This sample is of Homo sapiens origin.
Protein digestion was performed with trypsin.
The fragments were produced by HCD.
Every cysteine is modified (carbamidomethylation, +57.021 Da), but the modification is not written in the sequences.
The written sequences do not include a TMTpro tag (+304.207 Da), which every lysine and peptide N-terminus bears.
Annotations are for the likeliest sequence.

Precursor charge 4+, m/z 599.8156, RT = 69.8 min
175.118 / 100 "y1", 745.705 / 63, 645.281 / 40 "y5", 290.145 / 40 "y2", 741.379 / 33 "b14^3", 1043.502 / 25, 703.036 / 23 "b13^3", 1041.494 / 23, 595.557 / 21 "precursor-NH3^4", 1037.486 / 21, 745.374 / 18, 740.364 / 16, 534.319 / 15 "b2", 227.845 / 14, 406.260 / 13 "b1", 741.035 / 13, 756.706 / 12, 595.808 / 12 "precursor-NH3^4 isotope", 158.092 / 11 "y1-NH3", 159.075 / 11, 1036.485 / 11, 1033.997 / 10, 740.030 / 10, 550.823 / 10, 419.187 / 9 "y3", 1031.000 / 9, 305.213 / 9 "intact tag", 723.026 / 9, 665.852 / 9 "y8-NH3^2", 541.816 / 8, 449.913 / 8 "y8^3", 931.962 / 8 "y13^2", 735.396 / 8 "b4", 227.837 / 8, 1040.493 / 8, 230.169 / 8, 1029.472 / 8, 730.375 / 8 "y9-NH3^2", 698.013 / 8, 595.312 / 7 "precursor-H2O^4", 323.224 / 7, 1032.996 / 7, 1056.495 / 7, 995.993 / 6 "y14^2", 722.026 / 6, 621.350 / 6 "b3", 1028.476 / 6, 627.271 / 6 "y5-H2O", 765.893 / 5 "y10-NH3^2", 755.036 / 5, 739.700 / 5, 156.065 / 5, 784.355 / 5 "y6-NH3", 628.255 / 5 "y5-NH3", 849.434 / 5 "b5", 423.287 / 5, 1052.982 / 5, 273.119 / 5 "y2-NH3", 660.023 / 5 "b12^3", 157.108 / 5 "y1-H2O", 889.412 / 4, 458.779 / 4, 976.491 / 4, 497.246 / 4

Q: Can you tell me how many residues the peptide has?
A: Residues: 15.

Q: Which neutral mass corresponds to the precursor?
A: Subtract 1.00728 from the m/z and multiply the result by 4: 2395.233 Da.

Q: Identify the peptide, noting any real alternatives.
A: TQSNNAENKRPEEDR (near certain)